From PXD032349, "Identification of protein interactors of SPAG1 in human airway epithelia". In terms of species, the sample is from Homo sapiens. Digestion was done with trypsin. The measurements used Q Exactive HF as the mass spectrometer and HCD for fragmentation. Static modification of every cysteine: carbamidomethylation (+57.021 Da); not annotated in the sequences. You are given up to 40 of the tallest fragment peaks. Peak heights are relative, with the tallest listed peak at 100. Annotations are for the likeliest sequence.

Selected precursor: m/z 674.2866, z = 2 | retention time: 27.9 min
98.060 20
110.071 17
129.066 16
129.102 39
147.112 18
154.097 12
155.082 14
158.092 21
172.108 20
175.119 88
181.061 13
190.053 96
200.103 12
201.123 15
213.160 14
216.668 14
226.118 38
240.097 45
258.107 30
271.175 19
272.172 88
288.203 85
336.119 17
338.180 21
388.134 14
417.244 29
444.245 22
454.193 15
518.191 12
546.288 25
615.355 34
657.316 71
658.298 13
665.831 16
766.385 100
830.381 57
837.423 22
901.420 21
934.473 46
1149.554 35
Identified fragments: 175.119 (y1), 272.172 (y2), 830.381 (y7), 901.420 (y8), 190.053 (b1), 518.191 (b4), 158.092 (y1-NH3), 766.385 (y7-CH4SO), 837.423 (y8-CH4SO), 454.193 (b4-CH4SO)
Ranked matches:
  (ac)-M(ox)EQAPNM(ox)AEPR - 99%
Calculated monoisotopic mass: 1346.5595 Da | Mass error: -0.6 ppm | Bond coverage: 5 of 10 | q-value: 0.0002 | Neutral mass: 1346.559 Da | Order taken from the database: E2-Q3, P5-E9